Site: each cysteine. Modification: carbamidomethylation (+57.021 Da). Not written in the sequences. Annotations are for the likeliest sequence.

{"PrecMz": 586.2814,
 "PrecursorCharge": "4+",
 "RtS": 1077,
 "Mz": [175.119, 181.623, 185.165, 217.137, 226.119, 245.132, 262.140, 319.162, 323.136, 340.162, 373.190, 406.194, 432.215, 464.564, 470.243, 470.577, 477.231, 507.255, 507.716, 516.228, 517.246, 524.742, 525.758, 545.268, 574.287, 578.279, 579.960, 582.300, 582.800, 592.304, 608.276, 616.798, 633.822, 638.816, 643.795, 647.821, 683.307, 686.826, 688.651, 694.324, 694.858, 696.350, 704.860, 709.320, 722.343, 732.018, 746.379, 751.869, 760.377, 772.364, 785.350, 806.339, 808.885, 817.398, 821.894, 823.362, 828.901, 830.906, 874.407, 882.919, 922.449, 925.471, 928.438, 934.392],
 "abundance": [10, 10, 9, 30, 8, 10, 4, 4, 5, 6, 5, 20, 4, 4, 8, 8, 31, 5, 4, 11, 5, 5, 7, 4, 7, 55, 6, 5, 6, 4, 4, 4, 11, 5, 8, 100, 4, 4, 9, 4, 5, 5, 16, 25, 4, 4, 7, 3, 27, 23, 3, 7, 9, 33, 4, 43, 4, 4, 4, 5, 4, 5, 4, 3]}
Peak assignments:
- y2, 262.140
- y3, 319.162
- y4, 406.194
- y5, 477.231
- y6, 578.279
- y7, 709.320
- y8, 823.362
- y10^2, 524.742
- b2, 245.132
- b3, 373.190
- b8, 925.471
- b12^2, 647.821
- b12^3, 432.215
- b13^2, 696.350
- b13^3, 464.564
- b14^2, 760.377
- b14^3, 507.255
- b15^2, 817.398
- b15^3, 545.268
- b16^2, 882.919
- b20^3, 694.324
- y8-NH3, 806.339
- y9-NH3, 934.392
- y10-NH3^2, 516.228
- y12-H2O^2, 608.276
- b12-H2O^2, 638.816
- b14-NH3^2, 751.869
- b15-NH3^2, 808.885
- b16-NH3^2, 874.407
- a2, 217.137
- int. QP, 226.119
- int. PQN, 340.162
Putative peptide: MLQSTAHRPSGQPQNMTASGDK (confidence 0.99)
Explained intensity: 69%
Bonds covered: 12 of 21
Measured neutral mass: 2341.096 Da
Stretches of unproven order: M1-L2, S4-R8, P9-Q12, D21-K22

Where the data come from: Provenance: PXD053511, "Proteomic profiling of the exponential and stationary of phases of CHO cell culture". Taxonomy: Cricetulus griseus. Conditions of this sample: strain: CHO-K1GS (non-antibody producing); material: cell pellet; medium: CD FortiCHO with 4 mM L-glutamine; treatment: cycloheximide before harvest; dose: 100 µg/ml for 5 min; time: 96 h (exponential phase). Protein digestion was performed with trypsin. These are HCD spectra acquired on Orbitrap Eclipse.